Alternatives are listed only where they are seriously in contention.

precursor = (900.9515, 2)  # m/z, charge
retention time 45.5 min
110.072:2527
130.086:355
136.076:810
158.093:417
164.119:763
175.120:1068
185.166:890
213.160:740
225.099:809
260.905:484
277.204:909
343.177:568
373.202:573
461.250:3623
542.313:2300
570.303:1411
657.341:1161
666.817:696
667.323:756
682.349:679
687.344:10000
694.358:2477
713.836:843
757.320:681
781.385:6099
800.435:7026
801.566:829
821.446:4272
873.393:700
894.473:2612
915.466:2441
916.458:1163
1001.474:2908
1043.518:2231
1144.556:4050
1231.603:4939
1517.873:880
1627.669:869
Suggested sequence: VLYGHSTQDLPETNAR
Conf.: very strong, 99%
Mods: none | Molecular formula: C77H121N23O27 | Precursor mass error: +4.6 ppm | Species: Homo sapiens | Precursor neutral mass: 1799.888 Da | Order not shown by the fragments: V1-L2, Y3-H5, P11-E12, T13-A15
What each peak is:
  110.072 imm. H
  136.076 imm. Y
  158.093 y1-NH3
  175.120 y1
  185.166 a2
  213.160 b2
  225.099 internal-HS
  343.177 y3-NH3
  461.250 y4
  542.313 a5
  570.303 b5
  657.341 b6
  687.344 y6
  800.435 y7
  915.466 y8
  1001.474 b9
  1043.518 y9
  1144.556 y10
  1231.603 y11

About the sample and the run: Organism of origin: Homo sapiens. Ion dissociation was performed by HCD.